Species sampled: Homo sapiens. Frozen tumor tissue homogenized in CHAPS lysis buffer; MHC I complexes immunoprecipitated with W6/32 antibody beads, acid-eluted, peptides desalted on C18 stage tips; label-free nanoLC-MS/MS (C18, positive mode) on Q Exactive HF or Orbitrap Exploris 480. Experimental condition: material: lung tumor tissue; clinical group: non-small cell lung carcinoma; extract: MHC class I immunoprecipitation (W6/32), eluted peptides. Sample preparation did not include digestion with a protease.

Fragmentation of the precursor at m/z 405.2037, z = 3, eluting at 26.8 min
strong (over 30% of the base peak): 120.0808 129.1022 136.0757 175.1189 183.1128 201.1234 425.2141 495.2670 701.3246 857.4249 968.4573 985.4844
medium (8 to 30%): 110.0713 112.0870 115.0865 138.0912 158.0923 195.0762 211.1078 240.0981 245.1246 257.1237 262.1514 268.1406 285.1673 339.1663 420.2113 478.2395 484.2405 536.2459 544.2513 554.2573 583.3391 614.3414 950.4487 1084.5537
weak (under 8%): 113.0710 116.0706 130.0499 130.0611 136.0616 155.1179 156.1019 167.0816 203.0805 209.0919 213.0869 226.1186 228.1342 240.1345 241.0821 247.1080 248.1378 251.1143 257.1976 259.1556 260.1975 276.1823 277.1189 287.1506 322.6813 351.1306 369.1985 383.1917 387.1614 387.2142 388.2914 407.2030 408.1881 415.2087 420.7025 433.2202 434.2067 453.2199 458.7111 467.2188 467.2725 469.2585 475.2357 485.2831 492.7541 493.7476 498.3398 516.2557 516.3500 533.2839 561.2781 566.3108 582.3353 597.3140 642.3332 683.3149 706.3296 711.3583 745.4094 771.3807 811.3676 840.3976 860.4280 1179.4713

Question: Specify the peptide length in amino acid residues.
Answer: A total of 9 residues.

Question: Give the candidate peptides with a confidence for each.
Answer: EVQRFEYSR, secure

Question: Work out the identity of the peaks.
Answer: 112.0870 (R-NH3 immonium), 120.0808 (F immonium), 136.0757 (Y immonium), 158.0923 (y1-NH3), 175.1189 (y1), 201.1234 (a2), 211.1078 (b2-H2O), 228.1342 (VQ internal), 245.1246 (y2-NH3), 248.1378 (b4-H2O²⁺), 262.1514 (y2), 277.1189 (FE internal), 285.1673 (QR internal), 339.1663 (b3-H2O), 407.2030 (y3-H2O), 408.1881 (y3-NH3), 415.2087 (RFE-H2O internal), 420.2113 (y6-H2O²⁺), 420.7025 (y6-NH3²⁺), 425.2141 (y3), 433.2202 (RFE internal), 484.2405 (y7-H2O²⁺), 495.2670 (b4-H2O), 536.2459 (y4-H2O), 554.2573 (y4), 561.2781 (QRFE internal), 642.3332 (b5-H2O), 683.3149 (y5-H2O), 701.3246 (y5), 771.3807 (b6-H2O), 840.3976 (y6-NH3), 857.4249 (y6), 968.4573 (y7-NH3), 985.4844 (y7), 1084.5537 (y8)

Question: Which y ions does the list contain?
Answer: y1, y2, y3, y4, y5, y6, y7 and y8.

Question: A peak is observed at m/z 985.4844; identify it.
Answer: m/z 985.4844 = y7; the last 7 residues (QRFEYSR), charge 1+.